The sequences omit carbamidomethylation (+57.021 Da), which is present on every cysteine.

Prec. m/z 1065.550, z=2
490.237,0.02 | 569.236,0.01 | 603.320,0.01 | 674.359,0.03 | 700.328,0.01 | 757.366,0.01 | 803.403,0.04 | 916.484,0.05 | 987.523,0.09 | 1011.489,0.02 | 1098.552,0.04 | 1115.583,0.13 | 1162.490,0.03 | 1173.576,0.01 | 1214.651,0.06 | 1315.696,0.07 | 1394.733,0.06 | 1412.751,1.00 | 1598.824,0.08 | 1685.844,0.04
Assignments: y6 at 490.237, y7 at 603.320, y8 at 674.359, b6-18 at 700.328, y9 at 803.403, y10 at 916.484, y11 at 987.523, y12-17 at 1098.552, y12 at 1115.583, y13 at 1214.651, y14 at 1315.696, y15-18 at 1394.733, y15 at 1412.751, y16 at 1598.824
Assignment: ITTESWPTVQAIEALGGSGGR
Conf.: very strong
Other possibilities: nothing close
Chemical formula: C92H148N26O32; Share of listed intensity explained: 93%; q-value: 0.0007; Measured neutral mass: 2129.085 Da; Order taken from the database: I1-S5, G16-R21

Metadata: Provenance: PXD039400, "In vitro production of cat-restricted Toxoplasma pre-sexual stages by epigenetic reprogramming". The study's record names Homo sapiens and Toxoplasma gondii RH. Conditions of this sample: strain: RH AP2XII-1 mAID / AP2XI-2 mAID; material: infected human foreskin fibroblast cells; genotype: AP2XII-1 and AP2XI-2 conditional double knockdown (auxin-inducible degron); treatment: indole-3-acetic acid (AP2 depletion); time: 48 h; medium: DMEM with 10% fetal bovine serum. Digestion: trypsin. Source instrument: Q Exactive HF.